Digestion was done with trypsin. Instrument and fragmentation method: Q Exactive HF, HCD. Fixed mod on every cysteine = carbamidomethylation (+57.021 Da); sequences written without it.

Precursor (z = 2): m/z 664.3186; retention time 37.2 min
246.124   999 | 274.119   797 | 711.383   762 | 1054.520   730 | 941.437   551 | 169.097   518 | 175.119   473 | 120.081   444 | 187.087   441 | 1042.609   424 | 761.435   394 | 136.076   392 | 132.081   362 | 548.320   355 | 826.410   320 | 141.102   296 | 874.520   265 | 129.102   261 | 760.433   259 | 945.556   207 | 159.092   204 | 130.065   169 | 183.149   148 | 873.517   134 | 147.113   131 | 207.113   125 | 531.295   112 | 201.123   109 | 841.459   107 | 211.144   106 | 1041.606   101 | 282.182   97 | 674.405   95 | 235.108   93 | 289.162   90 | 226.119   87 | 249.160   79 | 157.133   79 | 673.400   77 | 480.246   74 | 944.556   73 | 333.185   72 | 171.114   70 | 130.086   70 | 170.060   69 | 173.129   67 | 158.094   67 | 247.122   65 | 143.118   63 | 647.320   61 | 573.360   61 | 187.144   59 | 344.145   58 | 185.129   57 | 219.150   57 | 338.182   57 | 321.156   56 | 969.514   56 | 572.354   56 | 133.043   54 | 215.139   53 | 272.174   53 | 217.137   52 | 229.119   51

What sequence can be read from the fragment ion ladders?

At charge 2+, a precursor m/z of 664.3186 gives a neutral mass of 1326.623 Da.

Starting from water plus a proton (19.018), the y series reads from the C-terminus:
y1 175.119: +156.101 = R
y2 338.182: +163.063 = Y
y4 548.320: +210.138 = possibly L/I + P
y5 711.383: +163.063 = Y
y6 826.410: +115.027 = D
y7 941.437: +115.027 = D
y8 1054.520: +113.083 = L/I
Spacing between the final y ion and MH+: 273.11 = possibly C(+57.02) + L/I, or S + W

These steps get as far as [273.11]LDDY[210.138]YR, leaving the gaps open. I and L are not distinguished.

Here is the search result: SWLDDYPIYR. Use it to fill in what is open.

Gap 273.11 -> SW (273.111)
Gap 210.138 -> PI (210.137)
Peptide mass: 1326.624 Da (calculated).

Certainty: 99%
Labelled peaks: 246.124: a2 | 274.119: b2 | 711.383: y5 | 1054.520: y8 | 941.437: y7 | 175.119: y1 | 136.076: Imm-Y | 548.320: y4 | 826.410: y6 | 159.092: Imm-W | 183.149: internal PI-CO | 531.295: y4-NH3 | 201.123: internal LD-CO | 211.144: internal PI | 158.094: y1-NH3 | 344.145: internal LDD | 338.182: y2 | 321.156: y2-NH3 | 229.119: internal LD